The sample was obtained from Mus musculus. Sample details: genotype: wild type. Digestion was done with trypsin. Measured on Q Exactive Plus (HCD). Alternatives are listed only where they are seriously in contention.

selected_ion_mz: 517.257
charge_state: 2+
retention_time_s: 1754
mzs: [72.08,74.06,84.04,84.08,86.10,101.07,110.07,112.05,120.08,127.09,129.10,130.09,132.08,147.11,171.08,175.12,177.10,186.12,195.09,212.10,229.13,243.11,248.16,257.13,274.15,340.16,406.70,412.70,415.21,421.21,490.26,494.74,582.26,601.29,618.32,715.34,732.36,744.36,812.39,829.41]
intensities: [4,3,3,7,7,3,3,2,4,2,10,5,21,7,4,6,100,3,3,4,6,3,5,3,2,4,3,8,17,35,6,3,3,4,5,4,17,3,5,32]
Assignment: [+57.0215]-FPNQNQTK (prob. 0.85)
Elemental formula: C44H68N14O15; Calculated monoisotopic mass: 1032.4989 Da; Share of listed intensity explained: 69%; Source protein: Cytochrome c oxidase subunit 6B1 (Cox6b1, P56391); Location: 21-28; Organism: Mus musculus; Observed mass: 1032.499 Da
Interpreted peaks:
y1	147.11
y2	248.16
y4	490.26
y5	618.32
y6	732.36
y7	829.41
y7 2+	415.21
y1-H2O	129.10
y1-NH3	130.09
y5-NH3	601.29
y6-NH3	715.34
y7-NH3	812.39
y7-NH3 2+	406.70
a1	177.10
a2	274.15
int PN	212.10
int NQ	243.11
int PNQ	340.16
int PNQNQ	582.26
Imm-T	74.06
Imm-Q-NH3	84.04
Imm-K-NH3	84.08
Imm-Q	101.07
Imm-F	120.08